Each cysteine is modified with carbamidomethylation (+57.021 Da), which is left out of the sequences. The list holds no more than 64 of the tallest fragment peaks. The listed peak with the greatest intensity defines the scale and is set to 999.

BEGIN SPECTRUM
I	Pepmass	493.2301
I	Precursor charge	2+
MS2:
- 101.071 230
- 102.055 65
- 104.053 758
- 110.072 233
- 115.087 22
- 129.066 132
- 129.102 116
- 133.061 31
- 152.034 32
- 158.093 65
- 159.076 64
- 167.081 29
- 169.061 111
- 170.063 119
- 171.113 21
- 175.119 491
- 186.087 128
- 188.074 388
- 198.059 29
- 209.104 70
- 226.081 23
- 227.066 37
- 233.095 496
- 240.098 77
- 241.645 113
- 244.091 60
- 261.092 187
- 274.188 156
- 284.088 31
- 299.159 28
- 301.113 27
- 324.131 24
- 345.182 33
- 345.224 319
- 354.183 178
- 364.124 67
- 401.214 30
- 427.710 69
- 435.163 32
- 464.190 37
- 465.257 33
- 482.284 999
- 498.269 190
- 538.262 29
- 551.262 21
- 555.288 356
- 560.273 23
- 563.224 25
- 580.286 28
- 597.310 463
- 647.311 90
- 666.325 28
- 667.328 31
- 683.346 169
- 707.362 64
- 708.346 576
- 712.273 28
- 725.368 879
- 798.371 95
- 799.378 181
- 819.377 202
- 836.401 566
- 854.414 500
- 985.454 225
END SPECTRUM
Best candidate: MEQDHAVR
Conf.: 0.99
PTMs: none; Molecular formula: C39H64N14O14S; Matched intensity: 72%; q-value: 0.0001; Source protein: Serine/threonine-protein kinase 10 (STK10, O94804)
Matched peaks: 175.12 [y1], 274.19 [y2], 345.22 [y3], 482.28 [y4], 241.65 [y4++], 597.31 [y5], 299.16 [y5++], 725.37 [y6], 854.41 [y7], 427.71 [y7++], 261.09 [b2], 712.27 [b6], 158.09 [y1-NH3], 465.26 [y4-NH3], 580.29 [y5-NH3], 707.36 [y6-H2O], 708.35 [y6-NH3], 354.18 [y6-H2O++], 836.40 [y7-H2O], 233.10 [a2], 985.45 [p], 171.11 [int. AV], 209.10 [int. HA], 244.09 [int. QD], 324.13 [int. DHA], 101.07 [Q immonium], 102.06 [E immonium], 104.05 [M immonium], 110.07 [H immonium]

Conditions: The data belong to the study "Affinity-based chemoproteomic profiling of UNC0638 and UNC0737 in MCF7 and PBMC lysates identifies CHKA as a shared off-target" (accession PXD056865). The sample analysed here came from Homo sapiens. Sample details: strain: peripheral blood mononuclear cells; material: whole cell lysate; extract: affinity pull-down on immobilised UNC0965 (biotinylated UNC0638). Proteins were digested with trypsin. The measurements were made on Q Exactive. Note that fragments of known charge are reported as if singly charged.